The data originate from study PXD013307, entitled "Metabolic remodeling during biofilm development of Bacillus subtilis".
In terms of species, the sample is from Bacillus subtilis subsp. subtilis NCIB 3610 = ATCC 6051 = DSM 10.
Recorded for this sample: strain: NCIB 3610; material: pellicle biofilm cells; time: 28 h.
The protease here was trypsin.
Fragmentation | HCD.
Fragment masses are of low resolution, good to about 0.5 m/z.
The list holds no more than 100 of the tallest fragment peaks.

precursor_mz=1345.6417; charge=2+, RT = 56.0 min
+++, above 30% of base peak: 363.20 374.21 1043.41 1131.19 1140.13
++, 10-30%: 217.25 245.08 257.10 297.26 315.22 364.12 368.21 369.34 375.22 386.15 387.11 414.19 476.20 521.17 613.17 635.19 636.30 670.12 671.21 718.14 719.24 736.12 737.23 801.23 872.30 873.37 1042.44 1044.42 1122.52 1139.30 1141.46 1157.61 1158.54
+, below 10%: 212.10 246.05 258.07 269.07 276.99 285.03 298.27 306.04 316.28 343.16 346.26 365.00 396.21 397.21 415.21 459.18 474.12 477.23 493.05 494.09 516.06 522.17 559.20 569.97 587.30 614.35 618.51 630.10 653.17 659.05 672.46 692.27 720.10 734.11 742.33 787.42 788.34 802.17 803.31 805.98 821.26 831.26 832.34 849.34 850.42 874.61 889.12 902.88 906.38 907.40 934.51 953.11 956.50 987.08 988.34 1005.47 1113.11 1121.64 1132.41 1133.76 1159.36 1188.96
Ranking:
  EAGGVPFEFNTIGVDDGIAMGHIGMR 99%
Modified residues: none
Calculated monoisotopic mass: 2689.2629 Da
Precursor mass error: +2.2 ppm
Matched intensity: 28%
Taxon: Bacillus subtilis
Neutral mass: 2689.269 Da
Stretches of unproven order: E1-G4, P6-E8, N10-D15, G17-I18, M25-R26
Peak labels: [(306.04, "y2"), (363.20, "y3"), (476.20, "y4"), (613.17, "y5"), (670.12, "y6"), (801.23, "y7"), (872.30, "y8"), (1042.44, "y10"), (1157.61, "y11"), (315.22, "b4"), (414.19, "b5"), (787.42, "b8"), (934.51, "b9"), (459.18, "y4-NH3"), (653.17, "y6-NH3"), (297.26, "b4-H2O"), (396.21, "b5-H2O"), (493.05, "b6-H2O"), (386.15, "a5"), (906.38, "a9"), (1139.30, "y21++ or y11-H2O"), (415.21, "b5 M+1"), (477.23, "y4 M+1"), (802.17, "y7 M+1")]